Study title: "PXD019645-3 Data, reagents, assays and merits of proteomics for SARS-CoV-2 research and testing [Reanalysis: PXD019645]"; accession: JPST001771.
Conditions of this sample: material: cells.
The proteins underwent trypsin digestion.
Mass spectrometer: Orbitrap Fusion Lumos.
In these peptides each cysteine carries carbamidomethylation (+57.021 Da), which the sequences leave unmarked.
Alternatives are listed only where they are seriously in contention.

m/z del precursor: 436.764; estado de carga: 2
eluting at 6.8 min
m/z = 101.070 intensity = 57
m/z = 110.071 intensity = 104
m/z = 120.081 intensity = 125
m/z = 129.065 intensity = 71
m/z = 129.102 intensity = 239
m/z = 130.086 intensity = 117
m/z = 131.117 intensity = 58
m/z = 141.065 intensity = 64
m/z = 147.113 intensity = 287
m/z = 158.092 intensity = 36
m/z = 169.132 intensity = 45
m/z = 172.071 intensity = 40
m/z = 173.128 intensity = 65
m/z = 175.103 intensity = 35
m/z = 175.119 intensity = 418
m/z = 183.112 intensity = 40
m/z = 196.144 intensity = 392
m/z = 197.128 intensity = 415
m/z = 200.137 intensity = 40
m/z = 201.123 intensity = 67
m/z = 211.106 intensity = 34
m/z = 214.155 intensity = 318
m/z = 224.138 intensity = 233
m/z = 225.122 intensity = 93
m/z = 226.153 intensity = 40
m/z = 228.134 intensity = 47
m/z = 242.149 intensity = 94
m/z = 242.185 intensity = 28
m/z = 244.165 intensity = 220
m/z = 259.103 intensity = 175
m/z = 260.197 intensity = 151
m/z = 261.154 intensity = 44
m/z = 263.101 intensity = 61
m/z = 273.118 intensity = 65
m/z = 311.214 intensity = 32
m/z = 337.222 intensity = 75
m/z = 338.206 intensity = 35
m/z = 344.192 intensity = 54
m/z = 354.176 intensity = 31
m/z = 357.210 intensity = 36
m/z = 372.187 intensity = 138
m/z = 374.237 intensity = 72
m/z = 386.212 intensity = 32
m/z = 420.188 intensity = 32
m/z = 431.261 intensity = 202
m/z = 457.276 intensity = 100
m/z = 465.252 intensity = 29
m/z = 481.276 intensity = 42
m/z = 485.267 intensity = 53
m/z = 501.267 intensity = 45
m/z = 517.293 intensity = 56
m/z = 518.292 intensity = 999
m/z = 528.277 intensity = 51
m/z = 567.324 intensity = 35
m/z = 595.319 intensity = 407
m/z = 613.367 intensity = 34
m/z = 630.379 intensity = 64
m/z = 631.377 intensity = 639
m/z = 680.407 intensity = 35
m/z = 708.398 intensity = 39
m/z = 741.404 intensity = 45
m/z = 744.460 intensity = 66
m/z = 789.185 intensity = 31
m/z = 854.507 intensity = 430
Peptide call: QLLSGNLK, 99%
Chemical formula: C38H69N11O12
Explained intensity: 59%
Cleavages seen: 7 of 7
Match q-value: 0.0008
Observed mass: 871.513 Da
Peaks accounted for:
m/z = 101.070 intensity = 57 label = a1
m/z = 110.071 intensity = 104 label = ?
m/z = 120.081 intensity = 125 label = ?
m/z = 129.065 intensity = 71 label = ?
m/z = 129.102 intensity = 239 label = y1-H2O
m/z = 130.086 intensity = 117 label = y1-NH3
m/z = 131.117 intensity = 58 label = ?
m/z = 141.065 intensity = 64 label = ?
m/z = 147.113 intensity = 287 label = y1
m/z = 158.092 intensity = 36 label = ?
m/z = 169.132 intensity = 45 label = ?
m/z = 172.071 intensity = 40 label = int GN
m/z = 173.128 intensity = 65 label = int LS-CO
m/z = 175.103 intensity = 35 label = ?
m/z = 175.119 intensity = 418 label = ?
m/z = 183.112 intensity = 40 label = int LS-H2O
m/z = 196.144 intensity = 392 label = ?
m/z = 197.128 intensity = 415 label = ?
m/z = 200.137 intensity = 40 label = ?
m/z = 201.123 intensity = 67 label = int LS
m/z = 211.106 intensity = 34 label = ?
m/z = 214.155 intensity = 318 label = a2
m/z = 224.138 intensity = 233 label = b2-H2O
m/z = 225.122 intensity = 93 label = b2-NH3
m/z = 226.153 intensity = 40 label = ?
m/z = 228.134 intensity = 47 label = int NL
m/z = 242.149 intensity = 94 label = b2
m/z = 242.185 intensity = 28 label = y2-H2O
m/z = 244.165 intensity = 220 label = ?
m/z = 259.103 intensity = 175 label = int SGN
m/z = 260.197 intensity = 151 label = y2
m/z = 261.154 intensity = 44 label = ?
m/z = 263.101 intensity = 61 label = ?
m/z = 273.118 intensity = 65 label = ?
m/z = 311.214 intensity = 32 label = ?
m/z = 337.222 intensity = 75 label = b3-H2O
m/z = 338.206 intensity = 35 label = b3-NH3
m/z = 344.192 intensity = 54 label = ?
m/z = 354.176 intensity = 31 label = ?
m/z = 357.210 intensity = 36 label = y3-NH3
m/z = 372.187 intensity = 138 label = int LSGN
m/z = 374.237 intensity = 72 label = y3
m/z = 386.212 intensity = 32 label = ?
m/z = 420.188 intensity = 32 label = ?
m/z = 431.261 intensity = 202 label = y4
m/z = 457.276 intensity = 100 label = ?
m/z = 465.252 intensity = 29 label = ?
m/z = 481.276 intensity = 42 label = b5-H2O
m/z = 485.267 intensity = 53 label = ?
m/z = 501.267 intensity = 45 label = y5-NH3
m/z = 517.293 intensity = 56 label = ?
m/z = 518.292 intensity = 999 label = y5
m/z = 528.277 intensity = 51 label = ?
m/z = 567.324 intensity = 35 label = ?
m/z = 595.319 intensity = 407 label = b6-H2O
m/z = 613.367 intensity = 34 label = y6-H2O
m/z = 630.379 intensity = 64 label = ?
m/z = 631.377 intensity = 639 label = y6
m/z = 680.407 intensity = 35 label = ?
m/z = 708.398 intensity = 39 label = b7-H2O
m/z = 741.404 intensity = 45 label = ?
m/z = 744.460 intensity = 66 label = y7
m/z = 789.185 intensity = 31 label = ?
m/z = 854.507 intensity = 430 label = ?